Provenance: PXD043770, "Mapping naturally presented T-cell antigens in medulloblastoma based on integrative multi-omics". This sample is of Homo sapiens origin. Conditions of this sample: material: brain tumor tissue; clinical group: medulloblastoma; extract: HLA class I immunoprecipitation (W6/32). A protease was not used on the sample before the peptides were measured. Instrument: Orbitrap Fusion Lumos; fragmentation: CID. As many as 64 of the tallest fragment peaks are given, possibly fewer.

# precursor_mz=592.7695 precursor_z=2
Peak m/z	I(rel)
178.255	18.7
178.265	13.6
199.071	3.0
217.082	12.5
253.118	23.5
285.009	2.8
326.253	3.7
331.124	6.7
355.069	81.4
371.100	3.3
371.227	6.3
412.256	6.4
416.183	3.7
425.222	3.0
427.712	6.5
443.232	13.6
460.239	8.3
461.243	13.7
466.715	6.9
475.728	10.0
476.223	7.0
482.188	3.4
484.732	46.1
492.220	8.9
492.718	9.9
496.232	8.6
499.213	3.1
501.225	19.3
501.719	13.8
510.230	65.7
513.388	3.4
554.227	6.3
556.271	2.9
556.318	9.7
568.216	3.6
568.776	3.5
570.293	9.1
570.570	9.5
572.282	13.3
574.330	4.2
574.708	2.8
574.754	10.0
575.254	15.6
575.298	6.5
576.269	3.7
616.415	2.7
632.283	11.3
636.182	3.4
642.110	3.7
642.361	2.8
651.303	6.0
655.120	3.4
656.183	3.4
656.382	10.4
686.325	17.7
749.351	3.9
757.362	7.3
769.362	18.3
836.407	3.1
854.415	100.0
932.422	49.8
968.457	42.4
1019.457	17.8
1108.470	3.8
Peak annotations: b2-H2O 199.071, b2 217.082, y2 253.118, b3 331.124, y3 416.183, y7++ 427.712, b8++ 466.715, y8-H2O++ 475.728, y8-NH3++ 476.223, b5-NH3 482.188, y8++ 484.732, b5 499.213, b9-H2O++ 501.225, b9-NH3++ 501.719, b9++ 510.230, y4 572.282, y5 686.325, y6 757.362, b7 769.362, y7-H2O 836.407, y7 854.415, b8 932.422, y8 968.457, b9 1019.457
Candidates:
- SENPANRYSF: almost certain
Mods: none | Molecular formula: C51H73N15O18 | Theoretical neutral mass: 1183.5258 Da | Error: -1.1 ppm | Explained intensity: 59% | Protein match: Mediator of RNA polymerase II transcription subunit 12 (MED12, Q93074) | Residues: 1044-1053 | Stretches of unproven order: S1-E2